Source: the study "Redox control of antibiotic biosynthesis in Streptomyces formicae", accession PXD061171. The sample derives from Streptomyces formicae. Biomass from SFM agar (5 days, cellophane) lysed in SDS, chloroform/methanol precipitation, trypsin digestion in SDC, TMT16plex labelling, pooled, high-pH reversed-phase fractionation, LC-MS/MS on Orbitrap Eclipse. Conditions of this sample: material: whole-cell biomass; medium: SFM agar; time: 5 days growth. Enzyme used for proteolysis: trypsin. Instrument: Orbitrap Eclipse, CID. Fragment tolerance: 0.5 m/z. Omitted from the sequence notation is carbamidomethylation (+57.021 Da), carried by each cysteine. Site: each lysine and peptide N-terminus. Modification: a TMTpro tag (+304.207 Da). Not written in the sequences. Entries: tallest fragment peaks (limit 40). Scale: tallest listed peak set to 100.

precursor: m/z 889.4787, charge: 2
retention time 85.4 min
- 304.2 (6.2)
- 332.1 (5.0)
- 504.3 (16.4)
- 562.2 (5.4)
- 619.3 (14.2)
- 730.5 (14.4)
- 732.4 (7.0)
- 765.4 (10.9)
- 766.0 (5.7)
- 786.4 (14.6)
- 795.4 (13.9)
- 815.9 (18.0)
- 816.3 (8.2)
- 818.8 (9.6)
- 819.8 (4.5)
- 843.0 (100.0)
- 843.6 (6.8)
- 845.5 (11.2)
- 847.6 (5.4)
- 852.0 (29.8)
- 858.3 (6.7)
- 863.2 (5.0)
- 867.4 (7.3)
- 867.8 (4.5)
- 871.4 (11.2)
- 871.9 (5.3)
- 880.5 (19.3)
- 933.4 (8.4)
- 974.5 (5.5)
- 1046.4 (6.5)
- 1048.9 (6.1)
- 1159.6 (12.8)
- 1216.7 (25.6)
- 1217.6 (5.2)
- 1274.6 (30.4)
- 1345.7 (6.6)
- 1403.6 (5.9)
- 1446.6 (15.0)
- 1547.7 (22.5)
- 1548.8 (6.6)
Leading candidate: QGGELTALEIDGTLG, toss-up, 60%
Measured neutral mass: 1776.943 Da
Peak identities: 880.5 -> precursor-H2O^2, 1345.7 -> y14, 1403.6 -> a11